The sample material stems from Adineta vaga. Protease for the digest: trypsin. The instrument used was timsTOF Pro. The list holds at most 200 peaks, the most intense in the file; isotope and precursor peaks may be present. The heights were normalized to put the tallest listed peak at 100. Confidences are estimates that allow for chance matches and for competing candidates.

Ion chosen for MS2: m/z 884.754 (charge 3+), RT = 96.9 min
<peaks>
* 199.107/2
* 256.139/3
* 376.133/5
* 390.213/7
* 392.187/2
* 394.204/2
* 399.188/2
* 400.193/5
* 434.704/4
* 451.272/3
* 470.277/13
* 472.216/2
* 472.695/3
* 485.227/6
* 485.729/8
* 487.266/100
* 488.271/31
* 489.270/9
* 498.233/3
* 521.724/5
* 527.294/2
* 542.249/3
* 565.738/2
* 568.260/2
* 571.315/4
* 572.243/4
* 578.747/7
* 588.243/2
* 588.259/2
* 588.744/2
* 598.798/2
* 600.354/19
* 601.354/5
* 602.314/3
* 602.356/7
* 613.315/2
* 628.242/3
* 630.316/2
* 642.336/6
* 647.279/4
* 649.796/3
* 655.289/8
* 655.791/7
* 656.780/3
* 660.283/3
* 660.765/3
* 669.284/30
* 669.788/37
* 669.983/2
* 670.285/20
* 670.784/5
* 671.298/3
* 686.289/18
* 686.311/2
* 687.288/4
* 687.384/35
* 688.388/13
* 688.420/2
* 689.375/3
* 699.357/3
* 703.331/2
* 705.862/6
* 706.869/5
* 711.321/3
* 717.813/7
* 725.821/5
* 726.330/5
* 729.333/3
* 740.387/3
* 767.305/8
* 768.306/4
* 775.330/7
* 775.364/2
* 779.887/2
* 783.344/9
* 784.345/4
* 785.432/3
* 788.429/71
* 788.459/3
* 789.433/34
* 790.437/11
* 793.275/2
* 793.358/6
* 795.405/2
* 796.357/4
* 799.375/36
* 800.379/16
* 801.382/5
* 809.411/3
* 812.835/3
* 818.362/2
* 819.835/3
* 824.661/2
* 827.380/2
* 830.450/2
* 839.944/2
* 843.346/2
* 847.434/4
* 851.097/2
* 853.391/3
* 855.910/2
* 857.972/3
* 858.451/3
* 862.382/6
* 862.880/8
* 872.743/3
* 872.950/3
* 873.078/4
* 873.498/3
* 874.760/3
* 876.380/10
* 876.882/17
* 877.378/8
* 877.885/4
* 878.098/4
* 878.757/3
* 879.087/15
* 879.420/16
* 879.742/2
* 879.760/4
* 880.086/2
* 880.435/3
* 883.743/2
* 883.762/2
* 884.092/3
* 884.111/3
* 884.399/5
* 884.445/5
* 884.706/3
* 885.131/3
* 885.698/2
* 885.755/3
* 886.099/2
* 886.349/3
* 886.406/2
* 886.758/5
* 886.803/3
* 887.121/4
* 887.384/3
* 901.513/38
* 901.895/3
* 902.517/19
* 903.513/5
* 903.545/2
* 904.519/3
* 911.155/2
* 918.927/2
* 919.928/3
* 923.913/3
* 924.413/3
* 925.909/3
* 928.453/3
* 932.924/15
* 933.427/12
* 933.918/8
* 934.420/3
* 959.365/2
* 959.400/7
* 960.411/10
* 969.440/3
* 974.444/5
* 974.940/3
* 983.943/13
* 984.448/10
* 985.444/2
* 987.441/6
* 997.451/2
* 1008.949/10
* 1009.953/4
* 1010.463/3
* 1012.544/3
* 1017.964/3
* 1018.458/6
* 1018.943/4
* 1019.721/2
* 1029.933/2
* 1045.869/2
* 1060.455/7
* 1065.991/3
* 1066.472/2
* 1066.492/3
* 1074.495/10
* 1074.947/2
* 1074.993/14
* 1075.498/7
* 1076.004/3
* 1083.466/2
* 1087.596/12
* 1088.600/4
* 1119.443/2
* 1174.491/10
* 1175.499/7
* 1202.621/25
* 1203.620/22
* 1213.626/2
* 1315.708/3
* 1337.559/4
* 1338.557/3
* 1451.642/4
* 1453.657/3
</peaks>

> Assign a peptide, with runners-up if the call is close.
HSAEFNIC(+57.02)TNYLDWLTSLPWGK
Probability correct: 0.99
Competing matches: none in contention

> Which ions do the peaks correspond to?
[(390.21, "y3"), (487.27, "y4"), (600.35, "y5"), (687.38, "y6"), (788.43, "y7"), (901.51, "y8"), (1087.60, "y9"), (1202.62, "y10"), (1315.71, "y11"), (847.43, "y14^2+"), (572.24, "b5"), (686.29, "b6"), (799.38, "b7"), (400.19, "b7^2+"), (959.40, "b8"), (1060.46, "b9"), (1174.49, "b10"), (1337.56, "b11"), (669.28, "b11^2+"), (725.82, "b12^2+"), (783.34, "b13^2+"), (876.38, "b14^2+"), (932.92, "b15^2+"), (918.93, "y15-NH3^2+"), (521.72, "b9-H2O^2+"), (578.75, "b10-H2O^2+"), (660.28, "b11-H2O^2+"), (660.77, "b11-NH3^2+"), (923.91, "b15-H2O^2+"), (974.44, "b16-H2O^2+"), (1017.96, "b17-H2O^2+"), (1018.46, "b17-NH3^2+"), (1074.50, "b18-H2O^2+"), (878.76, "parent-H2O^3+"), (879.09, "parent-NH3^3+"), (488.27, "y4 isotope"), (601.35, "y5 isotope"), (669.79, "b11^2+ isotope"), (670.29, "b11^2+ 2nd isotope"), (670.78, "b11^2+ 3rd isotope"), (687.29, "b6 isotope"), (688.39, "y6 isotope"), (789.43, "y7 isotope"), (790.44, "y7 2nd isotope"), (800.38, "b7 isotope"), (801.38, "b7 2nd isotope"), (876.88, "b14^2+ isotope"), (877.38, "b14^2+ 2nd isotope"), (877.89, "b14^2+ 3rd isotope"), (879.42, "parent-NH3^3+ isotope"), (879.76, "parent-NH3^3+ 2nd isotope"), (902.52, "y8 isotope"), (903.51, "y8 2nd isotope"), (904.52, "y8 3rd isotope"), (924.41, "b15-H2O^2+ isotope"), (933.43, "b15^2+ isotope"), (974.94, "b16-H2O^2+ isotope"), (1074.99, "b18-H2O^2+ isotope"), (1075.50, "b18-H2O^2+ 2nd isotope"), (1076.00, "b18-H2O^2+ 3rd isotope"), (1088.60, "y9 isotope"), (1175.50, "b10 isotope"), (1203.62, "y10 isotope"), (1338.56, "b11 isotope")]

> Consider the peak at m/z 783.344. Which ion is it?
The annotation at m/z 783.344 is b13^2+, which stands for the first 13 residues (HSAEFNICTNYLD), charge 2+.

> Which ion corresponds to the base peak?
That peak, m/z 487.266, is y4: the last 4 residues (PWGK), charge 1+.

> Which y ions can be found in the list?
y3, y4, y5, y6, y7, y8, y9, y10, y11 and y14.

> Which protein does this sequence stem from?
Lon protease homolog, mitochondrial (EDS130_LOCUS7451, A0A813WEE9, Adineta ricciae), residues 512 to 533 (shared; other genes: 5).